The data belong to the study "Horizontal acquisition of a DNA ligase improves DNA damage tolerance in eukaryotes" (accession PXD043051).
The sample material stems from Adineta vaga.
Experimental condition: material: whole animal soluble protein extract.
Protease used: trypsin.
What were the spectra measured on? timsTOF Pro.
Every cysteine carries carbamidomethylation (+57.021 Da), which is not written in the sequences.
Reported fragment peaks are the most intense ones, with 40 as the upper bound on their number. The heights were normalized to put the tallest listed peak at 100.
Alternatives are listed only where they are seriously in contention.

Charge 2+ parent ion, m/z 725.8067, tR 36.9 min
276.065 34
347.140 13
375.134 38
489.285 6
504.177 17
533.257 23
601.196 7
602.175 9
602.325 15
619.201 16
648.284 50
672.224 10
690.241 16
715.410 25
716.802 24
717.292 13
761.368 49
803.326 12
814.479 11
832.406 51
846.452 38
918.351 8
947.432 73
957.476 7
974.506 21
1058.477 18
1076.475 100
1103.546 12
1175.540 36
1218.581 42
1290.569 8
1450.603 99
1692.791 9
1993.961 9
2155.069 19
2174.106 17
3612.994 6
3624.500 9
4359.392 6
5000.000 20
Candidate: CDVEDALDEEQK
Est. probability: 99%
Modified residues: only the fixed ones | Elemental formula: C57H91N15O27S | Calculated monoisotopic mass: 1449.5930 Da | Backbone bonds with an ion: 8 of 11 | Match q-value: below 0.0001 | Measured neutral mass: 1449.599 Da | Residues whose order the peaks leave open: E9-K12
Peak assignments: b2 at 276.065, a3 at 347.140, b3 at 375.134, b4 at 504.177, y4 at 533.257, b5-H2O at 601.196, b5 at 619.201, y5 at 648.284, b6-H2O at 672.224, b6 at 690.241, prec-H2O^2+ at 716.802, prec-NH3^2+ at 717.292, y6 at 761.368, b7 at 803.326, y7 at 832.406, b8 at 918.351, y8 at 947.432, y9 at 1076.475, y10 at 1175.540, y11 at 1290.569, prec at 1450.603